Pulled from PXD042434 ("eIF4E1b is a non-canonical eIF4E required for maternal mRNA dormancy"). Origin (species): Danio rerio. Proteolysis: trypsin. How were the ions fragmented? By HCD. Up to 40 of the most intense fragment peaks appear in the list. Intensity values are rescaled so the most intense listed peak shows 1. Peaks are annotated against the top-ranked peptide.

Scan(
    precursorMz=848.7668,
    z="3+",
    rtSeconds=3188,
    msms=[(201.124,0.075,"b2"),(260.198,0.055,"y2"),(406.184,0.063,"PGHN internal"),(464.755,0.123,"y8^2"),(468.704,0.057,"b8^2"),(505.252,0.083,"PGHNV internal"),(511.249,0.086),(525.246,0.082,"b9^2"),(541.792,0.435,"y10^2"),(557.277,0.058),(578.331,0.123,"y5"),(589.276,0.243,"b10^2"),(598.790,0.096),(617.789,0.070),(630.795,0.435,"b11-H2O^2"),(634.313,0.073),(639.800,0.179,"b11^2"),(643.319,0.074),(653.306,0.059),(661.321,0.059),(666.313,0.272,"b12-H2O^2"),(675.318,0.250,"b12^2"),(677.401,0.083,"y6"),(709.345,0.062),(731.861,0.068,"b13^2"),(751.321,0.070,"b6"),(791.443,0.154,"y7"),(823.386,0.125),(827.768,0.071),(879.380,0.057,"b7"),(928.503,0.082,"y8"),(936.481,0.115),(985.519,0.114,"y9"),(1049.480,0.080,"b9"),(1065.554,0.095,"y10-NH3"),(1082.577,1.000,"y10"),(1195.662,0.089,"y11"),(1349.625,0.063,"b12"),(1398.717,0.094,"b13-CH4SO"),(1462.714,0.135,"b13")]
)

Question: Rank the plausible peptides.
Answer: SIEM(ox)HHQGLQTALPGHNVGFNIK
P(correct): 99%

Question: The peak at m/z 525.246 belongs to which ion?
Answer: m/z 525.246 is assigned as b9^2, that is, the first 9 residues (SIEMHHQGL), charge 2+.

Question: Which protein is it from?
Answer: Elongation factor 1-alpha (eef1a1l3, Q7ZWA1), residues 316 to 338.

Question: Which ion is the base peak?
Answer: Ion y10 is the peak at m/z 1082.577: the last 10 residues (PGHNVGFNIK), charge 1+.